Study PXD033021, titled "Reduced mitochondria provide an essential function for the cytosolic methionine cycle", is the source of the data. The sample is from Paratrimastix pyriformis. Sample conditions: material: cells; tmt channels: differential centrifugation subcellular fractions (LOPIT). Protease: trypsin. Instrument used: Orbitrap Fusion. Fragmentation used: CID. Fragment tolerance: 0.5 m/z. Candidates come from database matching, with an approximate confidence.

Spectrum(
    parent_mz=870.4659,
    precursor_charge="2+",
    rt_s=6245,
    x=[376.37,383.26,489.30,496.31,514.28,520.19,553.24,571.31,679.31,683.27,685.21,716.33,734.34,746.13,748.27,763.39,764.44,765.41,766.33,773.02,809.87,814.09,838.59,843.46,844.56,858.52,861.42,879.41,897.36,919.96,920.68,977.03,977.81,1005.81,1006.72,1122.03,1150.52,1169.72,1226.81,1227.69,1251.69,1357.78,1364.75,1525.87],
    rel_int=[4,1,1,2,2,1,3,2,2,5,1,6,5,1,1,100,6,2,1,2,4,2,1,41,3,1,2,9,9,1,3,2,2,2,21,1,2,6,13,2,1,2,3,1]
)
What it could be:
#1 TLPAMGYYPEQIK[+229.1629], 0.99
Modified residues: a TMT 6/10/11-plex tag on K13; Chemical formula: C78[13C]4H127N16[15N]O22S; Calculated mass: 1738.9167 Da; Error: +0.3 ppm; Intensity explained: 81%; Backbone bonds with an ion: 6 of 12; Protein match: Cobalamin synthesis protein P47K (PAPYR_6463, A0ABQ8UME8); Species: Paratrimastix pyriformis; Measured neutral mass: 1738.917 Da; Stretches of unproven order: T1-L2, P3-M5, P9-I12
Peaks accounted for: 376.37 [y1], 553.24 [b6-H2O], 571.31 [b6], 716.33 [b7-H2O], 734.34 [b7], 763.39 [y11++], 843.46 [y5], 844.56 [y5 isotope], 861.42 [prec-H2O++], 879.41 [b8-H2O], 897.36 [b8], 1006.72 [y6], 1169.72 [y7], 1226.81 [y8], 1227.69 [y8 isotope], 1364.75 [b12]